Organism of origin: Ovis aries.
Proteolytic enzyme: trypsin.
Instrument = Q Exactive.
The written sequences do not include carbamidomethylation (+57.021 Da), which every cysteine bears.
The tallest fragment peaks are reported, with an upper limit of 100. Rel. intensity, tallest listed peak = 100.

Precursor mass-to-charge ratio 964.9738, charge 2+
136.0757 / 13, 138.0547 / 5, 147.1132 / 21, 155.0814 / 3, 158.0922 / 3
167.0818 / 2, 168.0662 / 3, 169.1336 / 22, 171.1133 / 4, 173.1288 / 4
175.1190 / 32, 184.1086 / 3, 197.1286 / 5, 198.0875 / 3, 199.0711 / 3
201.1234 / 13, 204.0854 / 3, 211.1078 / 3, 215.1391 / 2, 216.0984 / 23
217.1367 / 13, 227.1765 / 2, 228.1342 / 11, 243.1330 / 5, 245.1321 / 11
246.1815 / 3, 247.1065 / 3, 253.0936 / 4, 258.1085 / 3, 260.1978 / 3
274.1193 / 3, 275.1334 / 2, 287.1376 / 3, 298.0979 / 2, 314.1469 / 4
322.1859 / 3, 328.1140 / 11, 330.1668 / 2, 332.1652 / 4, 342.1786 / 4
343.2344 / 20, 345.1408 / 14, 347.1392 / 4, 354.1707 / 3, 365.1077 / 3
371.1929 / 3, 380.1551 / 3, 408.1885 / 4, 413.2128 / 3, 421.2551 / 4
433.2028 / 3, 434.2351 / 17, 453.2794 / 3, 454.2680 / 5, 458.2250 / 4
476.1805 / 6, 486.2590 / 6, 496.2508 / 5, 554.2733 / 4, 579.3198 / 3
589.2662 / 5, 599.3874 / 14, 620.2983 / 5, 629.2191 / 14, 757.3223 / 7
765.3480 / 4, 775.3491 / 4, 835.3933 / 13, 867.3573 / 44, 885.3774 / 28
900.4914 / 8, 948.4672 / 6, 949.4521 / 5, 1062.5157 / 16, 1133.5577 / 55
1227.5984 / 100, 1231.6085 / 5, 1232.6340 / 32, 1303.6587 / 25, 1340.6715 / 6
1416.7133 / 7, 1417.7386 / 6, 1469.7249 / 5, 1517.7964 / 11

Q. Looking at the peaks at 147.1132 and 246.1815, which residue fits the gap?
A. The two peaks differ by 99.0683; this matches valine (V), residue mass 99.0684.

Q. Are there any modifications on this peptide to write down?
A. None to report.

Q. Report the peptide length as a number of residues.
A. Length: 16 residues.

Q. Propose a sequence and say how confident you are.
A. LMSQELPDDWDKQPVK (0.99)

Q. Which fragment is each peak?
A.
147.1132 y1
217.1367 a2
245.1321 b2
246.1815 y2
328.1140 int. PDD
332.1652 b3
343.2344 y3
345.1408 int. SQE
347.1392 int. MSQ
371.1929 int. QEL
453.2794 y4-H2O
454.2680 y4-NH3
458.2250 int. SQEL
476.1805 int. MSQE
589.2662 b5
599.3874 y5
629.2191 int. PDDWD
900.4914 y7
1227.5984 y10
1469.7249 y12

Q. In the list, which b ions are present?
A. b2, b3 and b5.

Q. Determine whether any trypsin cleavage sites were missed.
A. It contains 1, located after K12.

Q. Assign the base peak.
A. The ion at m/z 1227.5984 is y10, corresponding to the last 10 residues (PDDWDKQPVK), charge 1+.

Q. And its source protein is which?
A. Protein disulfide-isomerase (JEQ12_002549, A0A835ZYF0), residues 357 to 372 (shared; other genes: 1).